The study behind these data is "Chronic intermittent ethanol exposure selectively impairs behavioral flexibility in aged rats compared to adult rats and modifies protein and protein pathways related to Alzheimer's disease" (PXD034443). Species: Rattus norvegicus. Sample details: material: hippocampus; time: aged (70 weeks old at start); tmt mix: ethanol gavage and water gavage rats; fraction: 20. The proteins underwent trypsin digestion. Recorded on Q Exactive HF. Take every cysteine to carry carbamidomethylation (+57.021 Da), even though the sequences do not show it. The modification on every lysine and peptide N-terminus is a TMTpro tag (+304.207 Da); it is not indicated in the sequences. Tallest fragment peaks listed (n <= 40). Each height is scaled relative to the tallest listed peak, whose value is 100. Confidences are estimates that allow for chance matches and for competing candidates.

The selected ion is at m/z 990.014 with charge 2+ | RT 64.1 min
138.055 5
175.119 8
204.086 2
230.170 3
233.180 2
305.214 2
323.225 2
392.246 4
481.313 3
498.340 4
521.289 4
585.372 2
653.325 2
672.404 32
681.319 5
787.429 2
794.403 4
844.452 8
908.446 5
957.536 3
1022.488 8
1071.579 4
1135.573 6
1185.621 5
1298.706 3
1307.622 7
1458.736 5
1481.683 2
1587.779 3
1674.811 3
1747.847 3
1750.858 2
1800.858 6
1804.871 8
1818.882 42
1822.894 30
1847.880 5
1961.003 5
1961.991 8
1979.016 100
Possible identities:
#1 SECLNNIGDSSPLIR [0.99]
Molecular formula: C76[13C]7H140N22[15N]2O29S | Measured neutral mass: 1978.013 Da | Order not shown by the fragments: P12-I14
Assigned peaks:
y1 +R	175.119
y4 +PLI	498.340
y5 +S	585.372
y6 +S	672.404
y7 +D	787.429
y8 +G	844.452
y9 +I	957.536
y10 +N	1071.579
y11 +N	1185.621
y12 +L	1298.706
y13 +C	1458.736
y14 +E	1587.779
b1 +S	392.246
b2 +E	521.289
b3 +C	681.319
b4 +L	794.403
b5 +N	908.446
b6 +N	1022.488
b7 +I	1135.573
b9 +GD	1307.622
b11 +SS	1481.683
y4-NH3	481.313
a3	653.325
prec	1979.016
tag ion	305.214